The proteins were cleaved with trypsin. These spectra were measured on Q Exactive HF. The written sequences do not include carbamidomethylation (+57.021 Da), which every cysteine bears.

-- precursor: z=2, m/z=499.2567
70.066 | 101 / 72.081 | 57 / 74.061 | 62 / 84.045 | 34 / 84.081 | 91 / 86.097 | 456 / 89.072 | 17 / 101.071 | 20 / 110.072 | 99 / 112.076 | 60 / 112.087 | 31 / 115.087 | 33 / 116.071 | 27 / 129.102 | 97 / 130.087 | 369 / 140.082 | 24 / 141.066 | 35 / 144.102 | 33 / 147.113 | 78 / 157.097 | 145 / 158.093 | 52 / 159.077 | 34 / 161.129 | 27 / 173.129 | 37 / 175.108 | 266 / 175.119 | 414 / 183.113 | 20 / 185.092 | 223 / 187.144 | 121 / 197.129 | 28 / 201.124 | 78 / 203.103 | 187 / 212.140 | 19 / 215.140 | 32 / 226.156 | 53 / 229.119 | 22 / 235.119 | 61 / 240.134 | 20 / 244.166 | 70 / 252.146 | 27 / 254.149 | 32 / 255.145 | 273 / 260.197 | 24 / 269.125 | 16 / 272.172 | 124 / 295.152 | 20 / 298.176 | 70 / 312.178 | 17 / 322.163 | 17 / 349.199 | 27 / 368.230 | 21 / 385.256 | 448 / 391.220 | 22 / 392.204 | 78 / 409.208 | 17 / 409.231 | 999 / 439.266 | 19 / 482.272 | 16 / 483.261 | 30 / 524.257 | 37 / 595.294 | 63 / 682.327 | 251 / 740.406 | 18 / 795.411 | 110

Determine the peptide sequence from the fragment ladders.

The neutral mass calculated from the precursor m/z 499.2567 and charge 2+ is 996.499 Da.

y ions in order from the C-terminus, measured from water plus a proton (19.018):
y1 175.119: +156.101 = R
y2 312.178: +137.059 = H
y3 409.231: +97.053 = P
y4 524.257: +115.026 = D
y5 595.294: +71.037 = A
y6 682.327: +87.033 = S
y7 795.411: +113.084 = L/I
Subtracting the last y ion from MH+: 202.10 = possibly A + M, or T + T

The steps fix <gap 202.10>LSADPHR, where a mass stands for residues that they leave open. Each L may be isoleucine.

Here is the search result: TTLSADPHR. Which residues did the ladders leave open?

202.10 Da is TT, whose residues add up to 202.095.
Its calculated mass is 996.499 Da, and the precursor gives 996.499.

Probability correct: 0.99
Peak assignments: imm. P = 70.066 | a1 = 74.061 | imm. L/I = 86.097 | imm. H = 110.072 | imm. R-NH3 = 112.087 | int(SA-H2O) = 141.066 | y1-NH3 = 158.093 | int(SA) = 159.077 | int(LS-CO) = 173.129 | a2 = 175.108 | y1 = 175.119 | int(LS-H2O) = 183.113 | b2-H2O = 185.092 | int(TL-CO) = 187.144 | int(TL-H2O) = 197.129 | int(LS) = 201.124 | b2 = 203.103 | int(TL) = 215.140 | int(PH) = 235.119 | y2-NH3 = 295.152 | b3-H2O = 298.176 | y2 = 312.178 | y3-H2O = 391.220 | y3-NH3 = 392.204 | y3 = 409.231 | y4 = 524.257 | y5 = 595.294 | y6 = 682.327 | y7 = 795.411